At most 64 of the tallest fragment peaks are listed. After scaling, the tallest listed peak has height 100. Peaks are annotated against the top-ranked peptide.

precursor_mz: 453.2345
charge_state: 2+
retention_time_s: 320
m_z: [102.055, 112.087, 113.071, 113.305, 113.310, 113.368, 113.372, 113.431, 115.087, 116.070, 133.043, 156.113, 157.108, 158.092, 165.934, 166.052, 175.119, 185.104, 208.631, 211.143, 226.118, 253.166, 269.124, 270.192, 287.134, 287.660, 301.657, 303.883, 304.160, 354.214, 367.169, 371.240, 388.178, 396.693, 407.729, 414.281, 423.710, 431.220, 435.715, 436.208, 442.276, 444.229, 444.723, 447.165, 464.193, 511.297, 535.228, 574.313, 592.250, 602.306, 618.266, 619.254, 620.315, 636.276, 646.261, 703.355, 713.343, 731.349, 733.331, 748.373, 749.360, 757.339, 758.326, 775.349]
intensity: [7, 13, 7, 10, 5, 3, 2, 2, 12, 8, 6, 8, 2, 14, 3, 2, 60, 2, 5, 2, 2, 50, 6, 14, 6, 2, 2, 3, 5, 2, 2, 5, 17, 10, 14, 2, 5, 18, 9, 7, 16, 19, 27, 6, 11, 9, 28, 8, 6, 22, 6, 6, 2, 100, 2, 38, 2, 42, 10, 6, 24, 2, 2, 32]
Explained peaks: 175.12 is y1 +R | 304.16 is y2 +E | 464.19 is y3 +C[Carbamidomethyl] | 535.23 is y4 +A | 636.28 is y5 +T | 396.69 is y6^2 +R | 270.19 is b2 +LR | 371.24 is b3 +T | 442.28 is b4 +A | 602.31 is b5 +C[Carbamidomethyl] | 301.66 is b5^2 | 731.35 is b6 +E | 157.11 is y1-H2O | 158.09 is y1-NH3 | 287.13 is y2-NH3 | 447.17 is y3-NH3 | 618.27 is y5-H2O | 619.25 is y5-NH3 | 775.35 is y6-NH3 | 388.18 is y6-NH3^2 | 253.17 is b2-NH3 | 354.21 is b3-NH3 | 713.34 is b6-H2O | 414.28 is a4 | 574.31 is a5 | 703.36 is a6 | 444.23 is precursor-H2O^2 | 444.72 is precursor-NH3^2 | 102.06 is imm. E | 112.09 is imm. R-NH3 | 133.04 is imm. C(cam)
Leading candidate: LRTAC[Carbamidomethyl]ER, very strong, 99%
Elemental formula: C35H64N14O12S; Theoretical neutral mass: 904.4549 Da; Precursor mass error: -0.5 ppm; Intensity explained: 74%; Bond coverage: 6 of 6; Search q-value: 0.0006; Neutral mass: 904.454 Da

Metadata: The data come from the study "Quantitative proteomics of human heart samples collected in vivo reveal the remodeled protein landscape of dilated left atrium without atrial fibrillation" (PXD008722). Organism of origin: Homo sapiens. Sample conditions: material: right atrium biopsy; clinical group: mitral valve regurgitation; fraction: 7. Digestion: trypsin. Acquired on Q Exactive with HCD.